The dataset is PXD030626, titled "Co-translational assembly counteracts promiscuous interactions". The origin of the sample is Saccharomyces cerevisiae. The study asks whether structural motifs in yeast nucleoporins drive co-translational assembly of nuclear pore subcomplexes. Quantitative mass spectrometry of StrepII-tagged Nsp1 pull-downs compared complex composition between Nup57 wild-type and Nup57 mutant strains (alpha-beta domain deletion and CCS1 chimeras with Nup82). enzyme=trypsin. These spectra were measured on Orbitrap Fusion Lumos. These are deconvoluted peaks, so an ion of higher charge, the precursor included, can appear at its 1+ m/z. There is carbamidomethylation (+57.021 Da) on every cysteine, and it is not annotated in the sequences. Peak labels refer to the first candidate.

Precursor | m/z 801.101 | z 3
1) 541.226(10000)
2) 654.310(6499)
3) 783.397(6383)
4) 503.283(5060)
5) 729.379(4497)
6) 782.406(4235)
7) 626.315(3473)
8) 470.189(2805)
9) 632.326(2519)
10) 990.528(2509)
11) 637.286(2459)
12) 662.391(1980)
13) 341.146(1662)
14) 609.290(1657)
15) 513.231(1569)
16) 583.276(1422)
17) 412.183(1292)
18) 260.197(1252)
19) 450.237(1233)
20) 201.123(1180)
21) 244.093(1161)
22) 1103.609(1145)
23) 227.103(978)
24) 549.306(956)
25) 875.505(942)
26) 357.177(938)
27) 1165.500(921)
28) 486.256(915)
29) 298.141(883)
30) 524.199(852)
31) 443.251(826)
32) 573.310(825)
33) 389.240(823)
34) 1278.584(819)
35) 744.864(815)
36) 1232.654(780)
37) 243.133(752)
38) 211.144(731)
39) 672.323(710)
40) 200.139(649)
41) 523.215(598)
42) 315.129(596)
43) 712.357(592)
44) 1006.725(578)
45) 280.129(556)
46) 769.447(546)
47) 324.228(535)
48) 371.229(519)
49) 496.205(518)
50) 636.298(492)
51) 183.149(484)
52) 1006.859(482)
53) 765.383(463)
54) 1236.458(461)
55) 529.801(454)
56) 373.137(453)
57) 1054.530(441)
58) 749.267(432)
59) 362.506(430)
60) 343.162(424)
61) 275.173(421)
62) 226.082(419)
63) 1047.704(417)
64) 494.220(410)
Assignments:
ion	m/z
y4	450.24
y5 +V	549.31
y6 +L	662.39
y8 +NV	875.51
y9 +D	990.53
y10 +L	1103.61
y11 +E	1232.65
b2 +SL	201.12
b4 +LE	443.25
b7 +VNL	769.45
Best match: SLLEVNLIDATELDNVLVTAMK
Confidence: strong
Modifications: none
Chemical formula: C105H181N25O36S
Monoisotopic mass: 2400.2822 Da
Intensity explained: 13%
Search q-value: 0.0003
Organism: Saccharomyces cerevisiae
Neutral mass: 2400.281 Da
Order taken from the database: S1-L2, L3-E4, V5-L7, I8-T11, N15-V16, T19-K22